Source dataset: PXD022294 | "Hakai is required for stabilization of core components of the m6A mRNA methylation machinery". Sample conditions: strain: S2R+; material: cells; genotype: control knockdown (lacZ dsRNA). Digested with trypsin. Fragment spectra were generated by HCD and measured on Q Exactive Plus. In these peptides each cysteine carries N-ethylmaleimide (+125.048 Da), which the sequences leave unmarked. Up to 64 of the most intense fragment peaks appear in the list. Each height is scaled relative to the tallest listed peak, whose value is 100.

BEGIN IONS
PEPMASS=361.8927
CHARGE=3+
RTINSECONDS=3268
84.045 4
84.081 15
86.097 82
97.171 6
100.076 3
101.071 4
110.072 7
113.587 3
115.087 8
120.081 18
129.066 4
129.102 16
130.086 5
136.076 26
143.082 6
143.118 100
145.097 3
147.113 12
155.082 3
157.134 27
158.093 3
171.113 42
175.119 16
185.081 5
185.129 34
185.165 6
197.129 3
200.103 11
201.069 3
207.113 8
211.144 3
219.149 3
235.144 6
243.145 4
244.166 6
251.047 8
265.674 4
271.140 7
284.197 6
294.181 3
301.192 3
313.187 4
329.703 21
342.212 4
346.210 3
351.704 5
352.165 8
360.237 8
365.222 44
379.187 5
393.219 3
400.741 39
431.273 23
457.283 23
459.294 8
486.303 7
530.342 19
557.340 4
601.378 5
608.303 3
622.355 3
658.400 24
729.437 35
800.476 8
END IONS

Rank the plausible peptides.
AVLAAGAVAGKR, probability 99%

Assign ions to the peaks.
175.119 = y1, 360.237 = y3, 431.273 = y4, 530.342 = y5, 265.674 = y5++, 601.378 = y6, 301.192 = y6++, 658.400 = y7, 329.703 = y7++, 729.437 = y8, 365.222 = y8++, 800.476 = y9, 400.741 = y9++, 457.283 = y10++, 171.113 = b2, 284.197 = b3, 158.093 = y1-NH3, 143.118 = a2, 101.071 = internal AG-CO, 115.087 = internal AA-CO, 129.066 = internal AG, 143.082 = internal AA, 157.134 = internal LA-CO, 185.129 = internal LA, 200.103 = internal AAG, 271.140 = internal AAGA, 313.187 = internal LAAG, 84.081 = imm(K-NH3), 86.097 = imm(L/I)

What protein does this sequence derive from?
Rho GTPase activating protein at 18B, isoform C (RhoGAP18B, Q9VWL7), residues 971 to 982 (shared; other genes: 1).

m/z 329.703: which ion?
The signal at m/z 329.703 corresponds to y7++, namely the last 7 residues (GAVAGKR), charge 2+.

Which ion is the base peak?
At m/z 143.118 the ion is a2, which denotes the first 2 residues (AV), charge 1+, minus CO.